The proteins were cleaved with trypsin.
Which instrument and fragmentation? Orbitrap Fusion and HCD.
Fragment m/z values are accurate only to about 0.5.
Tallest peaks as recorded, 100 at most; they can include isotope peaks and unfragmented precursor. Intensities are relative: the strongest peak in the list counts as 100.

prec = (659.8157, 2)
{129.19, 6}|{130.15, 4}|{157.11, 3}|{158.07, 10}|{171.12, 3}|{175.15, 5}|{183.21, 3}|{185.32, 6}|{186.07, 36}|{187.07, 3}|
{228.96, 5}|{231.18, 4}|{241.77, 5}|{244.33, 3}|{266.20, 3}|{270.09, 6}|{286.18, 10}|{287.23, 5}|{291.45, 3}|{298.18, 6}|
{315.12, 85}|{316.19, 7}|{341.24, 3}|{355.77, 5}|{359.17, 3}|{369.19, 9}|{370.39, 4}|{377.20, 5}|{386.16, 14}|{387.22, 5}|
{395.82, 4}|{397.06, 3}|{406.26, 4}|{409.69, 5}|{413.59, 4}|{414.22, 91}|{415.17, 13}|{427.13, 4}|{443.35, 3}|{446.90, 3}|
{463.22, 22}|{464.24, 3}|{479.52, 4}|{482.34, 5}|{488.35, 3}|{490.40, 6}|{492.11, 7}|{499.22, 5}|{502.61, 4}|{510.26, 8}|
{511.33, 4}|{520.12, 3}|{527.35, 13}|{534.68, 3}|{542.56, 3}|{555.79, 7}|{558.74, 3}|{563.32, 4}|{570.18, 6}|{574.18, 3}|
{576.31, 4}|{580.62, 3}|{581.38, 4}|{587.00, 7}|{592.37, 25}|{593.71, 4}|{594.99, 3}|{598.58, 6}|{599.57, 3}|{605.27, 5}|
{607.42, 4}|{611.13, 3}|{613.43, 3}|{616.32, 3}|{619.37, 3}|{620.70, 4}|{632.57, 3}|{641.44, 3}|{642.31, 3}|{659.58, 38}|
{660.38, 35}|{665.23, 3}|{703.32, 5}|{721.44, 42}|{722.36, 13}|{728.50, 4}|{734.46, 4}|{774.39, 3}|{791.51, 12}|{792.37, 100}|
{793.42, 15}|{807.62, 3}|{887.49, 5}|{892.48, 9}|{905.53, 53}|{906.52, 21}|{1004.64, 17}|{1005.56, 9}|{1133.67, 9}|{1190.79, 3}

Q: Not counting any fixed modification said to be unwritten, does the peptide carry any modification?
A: Yes. The peptide carries the following: carbamidomethylation on the N-terminus.

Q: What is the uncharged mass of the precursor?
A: 1317.617 Da, i.e. (m/z − 1.00728) × 2.

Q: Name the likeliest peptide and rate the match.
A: [Carbamidomethyl]-AGEVIAEEGSSGR (prob. 0.85)

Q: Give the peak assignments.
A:
792.37 → y_8
414.22 → b_4
315.12 → b_3
905.53 → y_9
721.44 → y_7
186.07 → b_2
592.37 → y_6
463.22 → y_5
906.52 → y_9 isotope
1004.64 → y_10
793.42 → y_8 isotope
386.16 → a_4
527.35 → b_5
415.17 → b_4 isotope
722.36 → y_7 isotope
158.07 → a_2 or y_1-NH3
1005.56 → y_10 isotope
1133.67 → y_11
129.19 → b_1
887.49 → y_9-H2O
175.15 → y_1
703.32 → y_7-H2O
406.26 → y_4
774.39 → y_8-H2O
464.24 → y_5 isotope

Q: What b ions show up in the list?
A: b1, b2, b3, b4 and b5.

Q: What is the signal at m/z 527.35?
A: That's b_5 at m/z 527.35, in other words the first 5 residues (AGEVI), charge 1+.